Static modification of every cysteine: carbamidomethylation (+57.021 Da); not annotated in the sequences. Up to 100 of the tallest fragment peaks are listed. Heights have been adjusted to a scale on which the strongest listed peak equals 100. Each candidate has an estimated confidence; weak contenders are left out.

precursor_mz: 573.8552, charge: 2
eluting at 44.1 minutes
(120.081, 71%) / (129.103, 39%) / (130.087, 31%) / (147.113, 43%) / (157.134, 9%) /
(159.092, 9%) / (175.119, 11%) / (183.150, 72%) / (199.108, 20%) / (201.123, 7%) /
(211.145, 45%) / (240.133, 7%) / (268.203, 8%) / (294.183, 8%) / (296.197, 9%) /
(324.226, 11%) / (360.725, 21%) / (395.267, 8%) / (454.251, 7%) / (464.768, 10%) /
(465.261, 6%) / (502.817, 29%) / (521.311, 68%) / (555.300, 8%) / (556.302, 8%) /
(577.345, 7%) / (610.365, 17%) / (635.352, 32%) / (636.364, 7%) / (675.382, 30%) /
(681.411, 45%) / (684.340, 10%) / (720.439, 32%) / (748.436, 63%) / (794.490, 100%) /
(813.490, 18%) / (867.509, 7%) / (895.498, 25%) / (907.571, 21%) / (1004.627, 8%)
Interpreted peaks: {"y1 +K": 147.11, "y6": 610.37, "y7 +A": 681.41, "y8 +L": 794.49, "y9 +I": 907.57, "y10 +P": 1004.63, "y10++": 502.82, "b3 +AAP": 240.13, "y1-H2O": 129.10, "y1-NH3": 130.09, "y2-NH3": 201.12, "internal PIL": 324.23, "internal APIL": 395.27}
Best match: AAPILAAIHAAK
ID confidence: firm
Calculated monoisotopic mass: 1145.6921 Da
Explained intensity: 37%
Protein match: DUF2478 domain-containing protein (BruAb2_0887, Q577A9)
Location: 3-14
Taxon: Brucella abortus
Observed mass: 1145.696 Da
Residues whose order the peaks leave open: A7-A11

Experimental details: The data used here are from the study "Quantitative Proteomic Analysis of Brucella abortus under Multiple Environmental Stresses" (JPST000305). The sample originates from Brucella abortus. Sample details: strain: 104-M; material: cells. Digest: trypsin. Instrument | Q Exactive.